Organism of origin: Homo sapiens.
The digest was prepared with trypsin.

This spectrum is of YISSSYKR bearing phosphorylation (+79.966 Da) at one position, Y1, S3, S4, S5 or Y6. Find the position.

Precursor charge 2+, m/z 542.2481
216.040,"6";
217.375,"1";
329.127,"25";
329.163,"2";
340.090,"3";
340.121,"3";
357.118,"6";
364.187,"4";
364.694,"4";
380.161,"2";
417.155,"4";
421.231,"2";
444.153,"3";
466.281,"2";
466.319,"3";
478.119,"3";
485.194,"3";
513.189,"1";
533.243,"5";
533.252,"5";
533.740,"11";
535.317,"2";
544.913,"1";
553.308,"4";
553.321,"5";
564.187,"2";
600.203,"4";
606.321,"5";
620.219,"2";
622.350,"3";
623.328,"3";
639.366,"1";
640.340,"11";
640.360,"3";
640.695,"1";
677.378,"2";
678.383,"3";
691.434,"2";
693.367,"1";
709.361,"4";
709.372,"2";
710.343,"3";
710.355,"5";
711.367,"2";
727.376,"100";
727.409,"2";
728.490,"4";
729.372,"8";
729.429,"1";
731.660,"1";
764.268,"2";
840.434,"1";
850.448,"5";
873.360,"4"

It is on Y1, making the peptide Y(ph)ISSSYKR. b2 at 357.118, y6++ at 364.187 and y6 at 727.376: consistent with Y1, not with S3. The assignment to Y1 agrees with b2 at 357.118, y5 at 640.340 and y6 at 727.376, while the assignment to S4 does not. Looking at b2 at 357.118, y5 at 640.340 and y6 at 727.376, the match is with Y1, not with S5.

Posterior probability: 99%
Fragment annotation:
| m/z | ion |
|---|---|
| 216.040 | a1 |
| 329.127 | a2 |
| 357.118 | b2 |
| 364.187 | y6++ |
| 444.153 | b3 |
| 466.281 | y3 |
| 533.243 | parent-H2O++ |
| 533.740 | parent-NH3++ |
| 553.308 | y4 |
| 600.203 | b5-H2O |
| 640.340 | y5 |
| 709.361 | y6-H2O |
| 710.343 | y6-NH3 |
| 727.376 | y6 |